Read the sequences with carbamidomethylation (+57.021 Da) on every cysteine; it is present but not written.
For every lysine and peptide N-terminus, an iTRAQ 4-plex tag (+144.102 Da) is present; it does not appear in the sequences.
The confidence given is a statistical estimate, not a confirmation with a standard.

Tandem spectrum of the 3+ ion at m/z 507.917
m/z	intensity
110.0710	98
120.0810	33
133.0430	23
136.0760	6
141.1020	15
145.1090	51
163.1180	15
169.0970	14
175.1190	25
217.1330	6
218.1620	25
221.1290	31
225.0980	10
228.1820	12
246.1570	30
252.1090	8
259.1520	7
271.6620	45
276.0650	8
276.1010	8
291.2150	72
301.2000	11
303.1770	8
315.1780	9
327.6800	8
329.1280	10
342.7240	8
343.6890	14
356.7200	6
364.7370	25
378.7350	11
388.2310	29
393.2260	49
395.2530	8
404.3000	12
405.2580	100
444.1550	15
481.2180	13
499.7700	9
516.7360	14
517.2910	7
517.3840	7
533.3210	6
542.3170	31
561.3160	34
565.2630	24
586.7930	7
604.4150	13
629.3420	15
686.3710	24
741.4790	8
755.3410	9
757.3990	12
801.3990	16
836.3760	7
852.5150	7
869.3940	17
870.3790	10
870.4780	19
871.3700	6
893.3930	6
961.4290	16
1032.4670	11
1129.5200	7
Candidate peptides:
* TFPACDGSHNK (0.99)
PTMs: only the fixed ones
Elemental formula: C59[13C]6H100N18[15N]2O20S
Cleavages seen: 10 of 10
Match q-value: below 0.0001
Source protein: CDGSH iron-sulfur domain-containing protein 2 (Cisd2, Q9CQB5)
Residues: 106-116
Fragment annotation: 110.0710 is imm. H, 120.0810 is imm. F, 133.0430 is imm. C(cam), 141.1020 is internal PA-CO, 145.1090 is intact tag, 169.0970 is internal PA, 218.1620 is a1, 225.0980 is internal SH, 246.1570 is b1, 252.1090 is internal HN, 271.6620 is y3++, 276.0650 is internal CD, 291.2150 is y1, 315.1780 is y4++, 329.1280 is internal PAC, 343.6890 is y5++, 388.2310 is y2-NH3, 393.2260 is b2, 405.2580 is y2, 444.1550 is internal PACD, 481.2180 is y7++, 516.7360 is y8++, 533.3210 is a4, 542.3170 is y3, 561.3160 is b4, 565.2630 is y9++, 686.3710 is y5, 801.3990 is y6, 836.3760 is b6, 893.3930 is b7, 961.4290 is y7, 1032.4670 is y8, 1129.5200 is y9

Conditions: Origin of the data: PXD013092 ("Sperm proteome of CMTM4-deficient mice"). The sample under study is from Mus musculus. Experimental condition: material: sperm; itraq mix: Cmtm4 knockout and wild type. Proteins were subjected to digestion with trypsin. Spectra from Q Exactive.